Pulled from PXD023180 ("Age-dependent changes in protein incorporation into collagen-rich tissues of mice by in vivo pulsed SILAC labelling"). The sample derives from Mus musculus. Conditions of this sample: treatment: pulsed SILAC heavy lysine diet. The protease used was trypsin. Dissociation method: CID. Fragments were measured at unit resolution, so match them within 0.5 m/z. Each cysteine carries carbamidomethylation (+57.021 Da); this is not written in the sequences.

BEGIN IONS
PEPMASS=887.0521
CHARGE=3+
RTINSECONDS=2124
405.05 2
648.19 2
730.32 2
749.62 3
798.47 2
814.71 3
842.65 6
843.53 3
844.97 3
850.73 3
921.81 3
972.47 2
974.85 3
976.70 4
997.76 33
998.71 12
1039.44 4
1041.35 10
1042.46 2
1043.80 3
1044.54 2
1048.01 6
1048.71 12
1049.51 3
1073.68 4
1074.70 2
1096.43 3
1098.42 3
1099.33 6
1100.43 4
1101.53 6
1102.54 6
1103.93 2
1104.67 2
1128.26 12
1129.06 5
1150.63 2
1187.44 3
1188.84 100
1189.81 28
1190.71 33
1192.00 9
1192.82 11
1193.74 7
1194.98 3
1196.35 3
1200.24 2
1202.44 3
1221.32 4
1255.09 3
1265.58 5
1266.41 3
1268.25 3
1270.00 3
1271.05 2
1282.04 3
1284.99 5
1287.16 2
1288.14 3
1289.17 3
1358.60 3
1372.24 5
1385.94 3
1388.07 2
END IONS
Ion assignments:
798.47 → y8
997.76 → y20++
1048.01 → y21++
1128.26 → y22++
1192.82 → y23++
405.05 → b4
1190.71 → b24-H2O++
Hits:
1. MSGECTPNVSVSVSTSHTSMSGSSSR, 90%
PTMs: only the fixed ones
Calculated mass: 2658.1320 Da
Bond coverage: 5 of 25
Protein's organism: Mus musculus
Measured neutral mass: 2658.134 Da
Order taken from the database: M1-G3, P7-T18, S19-R26